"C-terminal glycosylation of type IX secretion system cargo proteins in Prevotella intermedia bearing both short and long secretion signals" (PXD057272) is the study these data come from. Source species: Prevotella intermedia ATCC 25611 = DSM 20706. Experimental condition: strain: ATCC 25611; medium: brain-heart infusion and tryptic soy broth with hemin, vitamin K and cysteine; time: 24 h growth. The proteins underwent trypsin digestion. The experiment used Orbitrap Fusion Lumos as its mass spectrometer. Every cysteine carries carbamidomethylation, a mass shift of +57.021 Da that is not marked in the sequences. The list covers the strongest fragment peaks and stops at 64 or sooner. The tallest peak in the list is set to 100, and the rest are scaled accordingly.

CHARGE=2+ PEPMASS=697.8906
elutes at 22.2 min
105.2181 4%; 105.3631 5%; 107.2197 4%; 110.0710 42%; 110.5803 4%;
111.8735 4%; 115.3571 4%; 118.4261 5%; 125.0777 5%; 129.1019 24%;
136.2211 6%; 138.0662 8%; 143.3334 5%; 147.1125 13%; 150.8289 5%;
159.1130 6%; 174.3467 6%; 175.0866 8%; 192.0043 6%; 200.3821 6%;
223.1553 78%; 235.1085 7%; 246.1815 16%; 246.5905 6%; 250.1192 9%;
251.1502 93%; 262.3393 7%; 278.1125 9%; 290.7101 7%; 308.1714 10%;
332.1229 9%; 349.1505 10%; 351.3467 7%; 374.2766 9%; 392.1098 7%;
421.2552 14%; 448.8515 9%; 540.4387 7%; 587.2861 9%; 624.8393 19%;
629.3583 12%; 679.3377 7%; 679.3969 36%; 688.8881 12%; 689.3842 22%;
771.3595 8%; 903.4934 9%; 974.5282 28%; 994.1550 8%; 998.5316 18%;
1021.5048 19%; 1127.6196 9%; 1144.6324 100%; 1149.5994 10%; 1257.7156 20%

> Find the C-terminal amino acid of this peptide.
Lysine, symbol K.

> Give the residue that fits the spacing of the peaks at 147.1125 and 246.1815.
The difference is 99.0690, which corresponds to valine (V), residue mass 99.0684.

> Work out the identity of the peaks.
- 147.1125: y1
- 246.1815: y2
- 374.2766: y3
- 903.4934: y8
- 974.5282: y9
- 1144.6324: y11
- 1257.7156: y12
- 629.3583: y12(2+)
- 251.1502: b2
- 308.1714: b3
- 421.2552: b4
- 1021.5048: b10
- 1149.5994: b11
- 624.8393: b12(2+)
- 129.1019: y1-H2O
- 223.1553: a2
- 688.8881: parent-H2O(2+)
- 689.3842: parent-NH3(2+)
- 110.0710: H immonium

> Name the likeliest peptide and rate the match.
* HLGIANAQTDKVK	very high